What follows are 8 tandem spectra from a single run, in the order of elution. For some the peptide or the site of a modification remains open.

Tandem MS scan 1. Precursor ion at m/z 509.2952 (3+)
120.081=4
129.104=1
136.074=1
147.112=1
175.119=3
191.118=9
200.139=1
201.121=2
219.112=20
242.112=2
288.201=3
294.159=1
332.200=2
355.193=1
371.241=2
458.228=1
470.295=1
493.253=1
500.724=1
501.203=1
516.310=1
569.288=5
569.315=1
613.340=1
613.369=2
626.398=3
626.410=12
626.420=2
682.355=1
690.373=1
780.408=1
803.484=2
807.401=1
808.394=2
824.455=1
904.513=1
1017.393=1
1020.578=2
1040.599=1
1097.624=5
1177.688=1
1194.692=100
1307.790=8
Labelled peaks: 175.119: y1+ +R, 371.241: y3+ +PV, 626.410: y5+ +VR, 1097.624: y10+, 1194.692: y11+ +P, 1307.790: y12+ +L, 219.112: b2+ +AF, 332.200: b3+ +L, 1177.688: y11-NH3+, 569.315: b11-H2O++, 191.118: a2+, 242.112: PGS internal, 120.081: imm. F
Rank 1: AFLPGSLVDVRPVR 90%
Precursor neutral mass: 1524.864 Da
Residues the ladder does not order: A1-F2, G5-D9, V10-R11, P12-V13

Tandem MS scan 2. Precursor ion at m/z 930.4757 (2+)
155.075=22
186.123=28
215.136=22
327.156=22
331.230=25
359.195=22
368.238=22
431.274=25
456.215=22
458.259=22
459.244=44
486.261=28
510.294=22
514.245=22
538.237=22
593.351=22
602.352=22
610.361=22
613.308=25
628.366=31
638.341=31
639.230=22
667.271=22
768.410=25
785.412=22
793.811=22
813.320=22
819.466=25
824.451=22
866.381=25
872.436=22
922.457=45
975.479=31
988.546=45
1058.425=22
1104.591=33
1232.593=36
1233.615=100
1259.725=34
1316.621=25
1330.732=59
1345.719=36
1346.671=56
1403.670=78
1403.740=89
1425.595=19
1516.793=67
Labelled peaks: 331.230: y3+ +LAK, 602.352: y6+ +AEA, 988.546: y10+, 1232.593: y12+ +ED, 458.259: b5+, 628.366: b7+ +GL, 872.436: b9+ +ED, 486.261: y10-NH3++, 610.361: b7-H2O+
Rank 1: GTSVLGLEDGLSEAEALAK 90%
Precursor neutral mass: 1858.937 Da
Residues the ladder does not order: G1-L5, G6-L7, E8-D9, G10-E13, A14-A16, L17-K19

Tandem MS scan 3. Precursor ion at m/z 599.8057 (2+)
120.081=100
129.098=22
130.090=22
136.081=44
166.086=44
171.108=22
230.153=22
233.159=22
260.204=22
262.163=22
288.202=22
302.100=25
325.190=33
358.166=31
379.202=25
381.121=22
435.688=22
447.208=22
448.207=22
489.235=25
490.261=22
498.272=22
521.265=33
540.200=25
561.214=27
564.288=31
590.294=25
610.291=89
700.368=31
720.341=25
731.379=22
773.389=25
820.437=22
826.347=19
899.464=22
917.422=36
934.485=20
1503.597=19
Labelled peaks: 166.086: y1+ +F, 379.202: y3+ +NV, 610.291: b5+, 820.437: b7+ +PI, 934.485: b8+ +N, 917.422: b8-NH3+, 325.190: PIN internal, 120.081: imm. F
Rank 1: LFADYPINVF 90%
Precursor neutral mass: 1197.597 Da
Residues the ladder does not order: L1-Y5, P6-I7

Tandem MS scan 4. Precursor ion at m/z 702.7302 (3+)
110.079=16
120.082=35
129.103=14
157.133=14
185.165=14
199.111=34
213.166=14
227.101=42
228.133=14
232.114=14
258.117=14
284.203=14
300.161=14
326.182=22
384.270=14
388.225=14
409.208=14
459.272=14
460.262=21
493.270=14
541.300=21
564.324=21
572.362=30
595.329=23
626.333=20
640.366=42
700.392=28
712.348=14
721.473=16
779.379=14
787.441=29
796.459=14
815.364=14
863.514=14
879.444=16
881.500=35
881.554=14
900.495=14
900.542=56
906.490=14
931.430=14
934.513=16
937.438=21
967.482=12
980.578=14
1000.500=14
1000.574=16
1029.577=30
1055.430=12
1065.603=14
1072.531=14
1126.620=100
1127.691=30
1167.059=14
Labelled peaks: 388.225: y3+ +NVR, 459.272: y4+ +A, 572.362: y5+ +I, 787.441: y7+ +SQ, 900.542: y8+ +L, 1029.577: y9+ +E, 1126.620: y10+ +P, 640.366: b6+, 881.500: b9+ +IAG, 980.578: b10+ +V, 863.514: b9-H2O+, 129.103: a2+, 228.133: AGV internal
Rank 1: VGIEQLIAGVPELSQIANVR 90%
Precursor neutral mass: 2105.169 Da
Residues the ladder does not order: V1-L6, I7-G9, S14-Q15, N18-R20

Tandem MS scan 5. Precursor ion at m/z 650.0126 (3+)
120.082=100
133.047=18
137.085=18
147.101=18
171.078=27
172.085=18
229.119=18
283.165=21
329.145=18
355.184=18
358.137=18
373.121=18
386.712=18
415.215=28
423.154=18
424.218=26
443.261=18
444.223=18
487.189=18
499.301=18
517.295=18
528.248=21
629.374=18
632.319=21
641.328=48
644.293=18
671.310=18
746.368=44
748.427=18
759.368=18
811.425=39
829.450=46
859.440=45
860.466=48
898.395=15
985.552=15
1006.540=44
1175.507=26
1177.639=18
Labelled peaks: 517.295: y4+, 632.319: y5+ +D, 746.368: y6+ +N, 859.440: y7+ +L, 1006.540: y8+ +F, 829.450: b9+, 171.078: b2-H2O+, 528.248: b6-H2O+, 641.328: b7-H2O+, 811.425: b9-H2O+, 358.137: NDQ internal, 120.082: imm. F
Rank 1: TSAAQSLIGLFLNDQELK 90%
Precursor neutral mass: 1947.016 Da
Residues the ladder does not order: T1-G9, Q15-K18

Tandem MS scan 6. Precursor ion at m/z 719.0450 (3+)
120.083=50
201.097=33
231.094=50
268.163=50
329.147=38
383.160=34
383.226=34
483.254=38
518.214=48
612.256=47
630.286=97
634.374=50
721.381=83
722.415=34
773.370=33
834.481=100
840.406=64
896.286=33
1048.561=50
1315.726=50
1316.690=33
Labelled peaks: 634.374: y5+, 834.481: y7+ +LS, 1048.561: y9+ +DV, 1315.726: y12+ +PVA, 231.094: b2+ +TE, 630.286: b6+, 840.406: b8+ +PL, 612.256: b6-H2O+, 268.163: PVA internal, 120.083: imm. F
Rank 1: TEAEAQPLPVADVLSFLQAR 90%
Precursor neutral mass: 2154.113 Da
Residues the ladder does not order: T1-E2, A3-Q6, P7-L8, P9-A11, D12-V13, L14-S15, F16-R20

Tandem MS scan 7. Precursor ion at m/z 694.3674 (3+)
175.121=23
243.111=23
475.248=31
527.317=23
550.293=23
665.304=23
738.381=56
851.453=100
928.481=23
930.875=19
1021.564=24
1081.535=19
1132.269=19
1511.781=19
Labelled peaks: 175.121: y1+ +R, 550.293: y4+ +IFD, 738.381: y6+ +TS, 851.453: y7+ +L, 1021.564: y9+ +GI, 243.111: b2+ +NQ
Rank 1: NQFLTLTNGAGILTSIFDR 90%
Precursor neutral mass: 2080.080 Da
Residues the ladder does not order: N1-Q2, F3-A10, G11-I12, T14-S15, I16-D18

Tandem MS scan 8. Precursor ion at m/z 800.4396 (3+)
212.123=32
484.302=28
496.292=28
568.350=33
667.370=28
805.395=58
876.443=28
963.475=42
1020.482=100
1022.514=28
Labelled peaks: 805.395: y7+, 876.443: y8+ +A, 963.475: y9+ +S, 1020.482: y10+ +G
Rank 1: GSIVTAVIGAVAGGLLGSATEEGLTR 60%
Precursor neutral mass: 2398.297 Da

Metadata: The proteins were cleaved with trypsin. Source instrument: Orbitrap Fusion.